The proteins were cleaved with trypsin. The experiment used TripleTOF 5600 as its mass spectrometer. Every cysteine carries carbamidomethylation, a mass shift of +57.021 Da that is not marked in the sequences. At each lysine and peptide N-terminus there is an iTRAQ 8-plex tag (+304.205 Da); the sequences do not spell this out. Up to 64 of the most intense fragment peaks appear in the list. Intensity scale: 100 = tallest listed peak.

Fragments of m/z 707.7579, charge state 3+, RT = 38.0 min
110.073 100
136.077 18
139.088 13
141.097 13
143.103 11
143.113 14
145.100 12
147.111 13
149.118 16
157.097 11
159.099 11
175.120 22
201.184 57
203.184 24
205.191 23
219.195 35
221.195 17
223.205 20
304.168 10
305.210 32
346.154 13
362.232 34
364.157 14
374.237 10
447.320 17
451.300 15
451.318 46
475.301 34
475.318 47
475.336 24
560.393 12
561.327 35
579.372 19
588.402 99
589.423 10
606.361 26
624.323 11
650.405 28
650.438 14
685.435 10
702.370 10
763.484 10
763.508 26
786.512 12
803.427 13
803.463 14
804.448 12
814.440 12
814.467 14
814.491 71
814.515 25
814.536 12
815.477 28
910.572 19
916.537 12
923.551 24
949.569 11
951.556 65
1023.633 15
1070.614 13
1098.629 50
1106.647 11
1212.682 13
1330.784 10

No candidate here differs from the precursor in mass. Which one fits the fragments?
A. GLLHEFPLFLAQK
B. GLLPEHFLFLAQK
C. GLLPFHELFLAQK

Which one? B, GLLPEHFLFLAQK. Matching the b and y ions to the spectrum gives 11 for A, 13 for B and 11 for C.

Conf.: almost certain
Fragment assignments: Imm-H (110.073), whole tag (305.210), b1+ (362.232), a2+ (447.320), y1+ (451.318), b2+ (475.318), y2+ (579.372), b3+ (588.402), b8++ (606.361), y3+ (650.405), y4+ (763.508), b5+ (814.491), y11-NH3++ (815.477), y5+ (910.572), b6+ (951.556), y6+ (1023.633), b7+ (1098.629)